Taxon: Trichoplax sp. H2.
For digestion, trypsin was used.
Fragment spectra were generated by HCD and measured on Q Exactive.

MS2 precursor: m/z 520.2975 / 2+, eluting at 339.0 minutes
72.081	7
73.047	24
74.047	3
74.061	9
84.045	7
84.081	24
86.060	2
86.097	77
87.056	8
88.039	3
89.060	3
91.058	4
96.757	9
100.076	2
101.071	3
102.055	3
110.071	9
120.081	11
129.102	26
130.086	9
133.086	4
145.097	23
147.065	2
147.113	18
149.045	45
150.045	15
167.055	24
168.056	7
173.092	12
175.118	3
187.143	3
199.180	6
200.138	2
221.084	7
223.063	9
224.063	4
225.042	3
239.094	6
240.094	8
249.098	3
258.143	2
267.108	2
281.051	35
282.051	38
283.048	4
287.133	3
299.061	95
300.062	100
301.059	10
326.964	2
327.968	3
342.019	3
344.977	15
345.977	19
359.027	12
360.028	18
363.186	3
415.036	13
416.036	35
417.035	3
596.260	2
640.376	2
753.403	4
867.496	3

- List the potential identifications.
  TANIDKHIK
How sure: 85%

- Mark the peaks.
  74.061 → a1+
84.081 → K-NH3 immonium
86.097 → L/I immonium
87.056 → N immonium
88.039 → D immonium
110.071 → H immonium
129.102 → y1-H2O+
130.086 → y1-NH3+
145.097 → a2+
147.113 → y1+
173.092 → b2+
287.133 → b3+
640.376 → y5+
867.496 → y7+

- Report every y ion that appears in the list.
  y1, y5 and y7.

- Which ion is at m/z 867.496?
  The ion y7+ accounts for m/z 867.496: the last 7 residues (NIDKHIK), charge 1+.